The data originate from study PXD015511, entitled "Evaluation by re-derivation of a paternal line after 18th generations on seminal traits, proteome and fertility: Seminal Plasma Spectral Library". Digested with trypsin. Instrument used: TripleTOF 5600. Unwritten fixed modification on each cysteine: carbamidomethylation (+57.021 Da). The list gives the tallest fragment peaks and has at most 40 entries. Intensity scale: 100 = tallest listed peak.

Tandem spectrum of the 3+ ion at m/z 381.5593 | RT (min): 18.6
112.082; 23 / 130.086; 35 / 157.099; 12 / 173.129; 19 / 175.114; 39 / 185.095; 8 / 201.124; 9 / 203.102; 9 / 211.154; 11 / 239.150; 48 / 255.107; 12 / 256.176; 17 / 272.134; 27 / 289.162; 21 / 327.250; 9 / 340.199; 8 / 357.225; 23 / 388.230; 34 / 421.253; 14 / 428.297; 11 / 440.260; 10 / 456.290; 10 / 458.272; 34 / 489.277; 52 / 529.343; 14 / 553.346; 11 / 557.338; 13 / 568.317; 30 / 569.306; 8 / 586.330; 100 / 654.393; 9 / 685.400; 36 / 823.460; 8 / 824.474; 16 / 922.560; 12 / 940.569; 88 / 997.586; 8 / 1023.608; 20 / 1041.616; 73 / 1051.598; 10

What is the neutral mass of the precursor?
M = (m/z − 1.00728) × 3 = 1141.656 Da.

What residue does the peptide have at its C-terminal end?
Residue: arginine (R).

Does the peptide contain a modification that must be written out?
No modifications to list.

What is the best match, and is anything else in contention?
TTVRVPTVNR [near certain, 99%]

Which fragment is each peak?
internal TV-CO (173.129), internal TV (201.124), b2 (203.102), internal VR (256.176), y2-NH3 (272.134), y2 (289.162), internal TVR (357.225), y3 (388.230), y7 2+ (421.253), b4-H2O (440.260), internal TVRV (456.290), b4 (458.272), y4 (489.277), a5 (529.343), b5 (557.338), y5-H2O (568.317), y5-NH3 (569.306), y5 (586.330), b6 (654.393), y6 (685.400), y7-NH3 (824.474), y8-H2O (922.560), y8 (940.569), y9-H2O (1023.608), y9 (1041.616)

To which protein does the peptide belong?
Serpin domain-containing protein (G1U822), residues 234 to 243; number of other genes with the same peptide: 2.

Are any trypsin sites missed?
1, after R4.

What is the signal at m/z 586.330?
The peak at m/z 586.330 comes from y5, that is, the last 5 residues (PTVNR), charge 1+.